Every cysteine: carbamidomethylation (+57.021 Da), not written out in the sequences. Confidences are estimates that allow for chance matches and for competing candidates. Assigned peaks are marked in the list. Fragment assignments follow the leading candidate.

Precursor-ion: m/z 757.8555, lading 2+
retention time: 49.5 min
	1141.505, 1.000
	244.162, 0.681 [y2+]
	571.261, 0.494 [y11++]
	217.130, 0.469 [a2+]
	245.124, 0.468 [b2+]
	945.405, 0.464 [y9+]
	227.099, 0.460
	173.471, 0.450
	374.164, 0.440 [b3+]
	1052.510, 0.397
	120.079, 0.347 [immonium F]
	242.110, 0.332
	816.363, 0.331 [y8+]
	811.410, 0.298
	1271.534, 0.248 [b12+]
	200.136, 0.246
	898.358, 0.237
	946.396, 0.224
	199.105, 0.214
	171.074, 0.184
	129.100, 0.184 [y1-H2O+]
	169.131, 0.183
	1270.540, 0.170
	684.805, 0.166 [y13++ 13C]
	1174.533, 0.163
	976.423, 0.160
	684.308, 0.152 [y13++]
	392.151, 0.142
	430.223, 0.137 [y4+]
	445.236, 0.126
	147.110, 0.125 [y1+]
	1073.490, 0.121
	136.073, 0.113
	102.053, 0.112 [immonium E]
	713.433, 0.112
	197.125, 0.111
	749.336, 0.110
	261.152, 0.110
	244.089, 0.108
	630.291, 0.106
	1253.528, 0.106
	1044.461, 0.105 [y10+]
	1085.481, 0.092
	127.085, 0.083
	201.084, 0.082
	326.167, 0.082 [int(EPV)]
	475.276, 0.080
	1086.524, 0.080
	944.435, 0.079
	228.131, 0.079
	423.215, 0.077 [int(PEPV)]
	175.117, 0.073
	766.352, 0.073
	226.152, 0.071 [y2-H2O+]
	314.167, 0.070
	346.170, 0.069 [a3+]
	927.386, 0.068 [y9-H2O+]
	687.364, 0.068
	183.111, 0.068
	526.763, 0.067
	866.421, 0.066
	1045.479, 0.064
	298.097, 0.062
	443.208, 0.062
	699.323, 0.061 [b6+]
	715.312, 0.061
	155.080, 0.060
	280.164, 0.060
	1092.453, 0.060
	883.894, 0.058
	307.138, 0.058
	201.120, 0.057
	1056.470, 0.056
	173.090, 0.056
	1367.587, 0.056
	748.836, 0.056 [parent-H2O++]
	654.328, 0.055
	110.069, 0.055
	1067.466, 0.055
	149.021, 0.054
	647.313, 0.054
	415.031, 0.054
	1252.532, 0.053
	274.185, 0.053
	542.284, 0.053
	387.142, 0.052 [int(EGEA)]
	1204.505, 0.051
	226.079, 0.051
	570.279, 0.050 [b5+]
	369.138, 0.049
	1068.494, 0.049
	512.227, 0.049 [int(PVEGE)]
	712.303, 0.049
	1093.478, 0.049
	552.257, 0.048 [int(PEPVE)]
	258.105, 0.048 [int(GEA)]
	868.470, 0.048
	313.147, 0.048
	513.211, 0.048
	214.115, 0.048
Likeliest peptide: FPEPVEGEAEGEPK
Est. probability: 0.99
Modifications: none
Theoretical neutral mass: 1513.6937 Da

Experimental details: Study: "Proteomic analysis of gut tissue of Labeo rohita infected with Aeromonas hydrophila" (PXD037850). organism=Labeo rohita. Sample details: material: intestine tissue; treatment: vehicle (PBS injection); time: 48 hours post infection. The peptides result from digestion with trypsin. MS2 spectra: HCD, acquired on Orbitrap Fusion.